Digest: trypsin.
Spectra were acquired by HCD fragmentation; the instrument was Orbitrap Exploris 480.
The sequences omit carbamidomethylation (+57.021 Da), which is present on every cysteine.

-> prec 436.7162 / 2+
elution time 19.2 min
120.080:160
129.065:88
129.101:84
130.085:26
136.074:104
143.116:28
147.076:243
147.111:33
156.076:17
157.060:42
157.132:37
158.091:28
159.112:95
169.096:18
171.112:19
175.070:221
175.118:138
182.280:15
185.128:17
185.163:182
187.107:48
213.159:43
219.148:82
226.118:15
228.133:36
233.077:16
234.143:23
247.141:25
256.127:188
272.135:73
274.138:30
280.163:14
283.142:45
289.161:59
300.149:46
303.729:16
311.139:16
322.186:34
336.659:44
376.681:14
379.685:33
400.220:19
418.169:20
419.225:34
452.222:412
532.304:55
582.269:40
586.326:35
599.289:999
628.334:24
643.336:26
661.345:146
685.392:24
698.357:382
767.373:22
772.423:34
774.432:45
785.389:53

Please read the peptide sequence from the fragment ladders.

The precursor's neutral mass is 871.418 Da, given m/z 436.7162 and charge 2+.

y series, read from the C-terminus, starting from water plus a proton (19.018):
y1 175.118: +156.100 = R
y2 289.161: +114.043 = N
y3 452.222: +163.061 = Y
y4 599.289: +147.067 = F
y5 698.357: +99.068 = V
y6 785.389: +87.032 = S
Taking the last y ion from MH+ leaves 87.04 = S

Starting from a proton (1.007), the b series reads from the N-terminus:
b2 175.070: +174.063 = a mass that would fit S + S
b3 274.138: +99.068 = V

SSVFYNR is the matched peptide, and its calculated mass is 871.419 Da.

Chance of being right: 99%
Labelled peaks: {"F immonium": 120.080, "Y immonium": 136.074, "a(2)": 147.076, "b(2)-H2O": 157.060, "y(1)-NH3": 158.091, "int. SV-CO": 159.112, "int. SV-H2O": 169.096, "b(2)": 175.070, "y(1)": 175.118, "int. SV": 187.107, "int. VF-CO": 219.148, "int. VF": 247.141, "b(3)-H2O": 256.127, "y(2)-NH3": 272.135, "b(3)": 274.138, "int. FY-CO": 283.142, "y(2)": 289.161, "y(4)(2+)": 300.149, "int. FY": 311.139, "y(3)": 452.222, "y(4)-NH3": 582.269, "y(4)": 599.289, "y(5)": 698.357, "y(6)-H2O": 767.373, "y(6)": 785.389}